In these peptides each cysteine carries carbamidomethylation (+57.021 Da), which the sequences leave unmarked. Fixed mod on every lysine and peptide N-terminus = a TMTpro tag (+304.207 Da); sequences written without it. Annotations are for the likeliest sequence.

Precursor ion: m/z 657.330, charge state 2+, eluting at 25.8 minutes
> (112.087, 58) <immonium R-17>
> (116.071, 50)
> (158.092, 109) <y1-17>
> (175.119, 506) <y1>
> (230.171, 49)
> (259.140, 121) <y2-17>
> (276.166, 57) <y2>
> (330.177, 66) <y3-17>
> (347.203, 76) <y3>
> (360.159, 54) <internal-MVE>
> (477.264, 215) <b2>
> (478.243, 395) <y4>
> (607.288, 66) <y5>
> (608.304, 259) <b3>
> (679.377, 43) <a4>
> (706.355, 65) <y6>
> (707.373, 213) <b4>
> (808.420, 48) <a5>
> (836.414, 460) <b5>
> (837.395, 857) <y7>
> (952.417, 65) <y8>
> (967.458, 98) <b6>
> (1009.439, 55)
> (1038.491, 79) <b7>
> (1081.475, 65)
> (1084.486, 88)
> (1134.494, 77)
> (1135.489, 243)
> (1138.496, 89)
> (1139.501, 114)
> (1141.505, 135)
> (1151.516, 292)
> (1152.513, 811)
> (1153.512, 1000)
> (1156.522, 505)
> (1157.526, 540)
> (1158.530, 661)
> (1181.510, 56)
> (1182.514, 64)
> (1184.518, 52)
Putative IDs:
  GDMVEMATR, 99%
Formula: C47[13C]7H93N13[15N]2O18S2
From protein: R3H and coiled-coil domain-containing protein 1 (R3HCC1, Q9Y3T6)
Precursor neutral mass: 1312.645 Da

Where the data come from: Sample origin: Homo sapiens. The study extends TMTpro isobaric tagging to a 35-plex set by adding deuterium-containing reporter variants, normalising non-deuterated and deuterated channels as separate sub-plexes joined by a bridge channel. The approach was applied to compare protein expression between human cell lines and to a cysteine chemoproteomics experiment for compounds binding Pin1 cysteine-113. Conditions of this sample: material: cells. Digestion enzyme: trypsin. The data were collected using HCD fragmentation.